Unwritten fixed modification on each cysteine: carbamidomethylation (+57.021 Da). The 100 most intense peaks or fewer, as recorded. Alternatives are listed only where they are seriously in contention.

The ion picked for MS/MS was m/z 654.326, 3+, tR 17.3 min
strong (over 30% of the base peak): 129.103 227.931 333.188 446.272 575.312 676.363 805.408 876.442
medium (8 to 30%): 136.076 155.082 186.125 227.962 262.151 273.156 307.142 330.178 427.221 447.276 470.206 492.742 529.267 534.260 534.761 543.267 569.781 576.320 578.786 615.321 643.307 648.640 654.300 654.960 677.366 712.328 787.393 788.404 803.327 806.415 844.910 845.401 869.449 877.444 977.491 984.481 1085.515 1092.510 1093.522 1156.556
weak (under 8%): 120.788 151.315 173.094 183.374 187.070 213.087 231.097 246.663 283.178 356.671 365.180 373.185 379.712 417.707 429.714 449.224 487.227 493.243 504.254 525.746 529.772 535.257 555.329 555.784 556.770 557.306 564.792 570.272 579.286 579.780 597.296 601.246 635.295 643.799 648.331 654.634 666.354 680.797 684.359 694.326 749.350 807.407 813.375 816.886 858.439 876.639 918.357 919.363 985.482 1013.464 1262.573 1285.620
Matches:
1) SGKGPKEGQDTAETEIASR, secure, 99%
Modified residues: none
Elemental formula: C79H133N25O33
Theoretical neutral mass: 1959.9498 Da
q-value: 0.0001
From protein: MKIAA0044 protein (Ppp2r5c, Q6ZQK4)
Location: 34-52
Identified fragments: 805.408 is y7, 676.363 is y6, 876.442 is y8, 446.272 is y4, 575.312 is y5, 333.188 is y3, 492.742 is b10^2, 806.415 is y7+i, 578.786 is b12^2, 977.491 is y9, 844.910 is y16^2, 677.366 is y6+i, 543.267 is b11^2, 787.393 is y7-H2O, 877.444 is y8+i, 534.260 is b11-H2O^2, 984.481 is b10, 1092.510 is y10, 273.156 is b3, 643.307 is b13^2, 534.761 is b11-H2O^2+i, 262.151 is y2, 1085.515 is b11, 869.449 is b9, 569.781 is b12-H2O^2, 788.404 is y7-H2O+i, 447.276 is y4+i, 330.178 is b4, 1156.556 is b12, 1093.522 is y10+i, 186.125 is GK internal, 576.320 is y5+i, 155.082 is GP internal, 570.272 is b12-NH3^2, 579.286 is b12^2+i, 858.439 is y8-H2O, 283.178 is KGP internal, 231.097 is ET internal, 555.329 is b6, 429.714 is y8-H2O^2, 213.087 is ET-H2O internal, 985.482 is b10+i, 749.350 is b15-H2O^2, 493.243 is b10^2+i, 666.354 is b7-H2O, 173.094 is TA internal, 557.306 is y5-H2O, 187.070 is EG internal

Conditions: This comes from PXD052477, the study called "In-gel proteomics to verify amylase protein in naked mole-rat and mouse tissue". The study's record names Mus musculus and Heterocephalus glaber. Recorded for this sample: extract: in-gel tryptic digest. Peptides were generated by digestion with trypsin. The measurements used Orbitrap Exploris 480 as the mass spectrometer and HCD for fragmentation.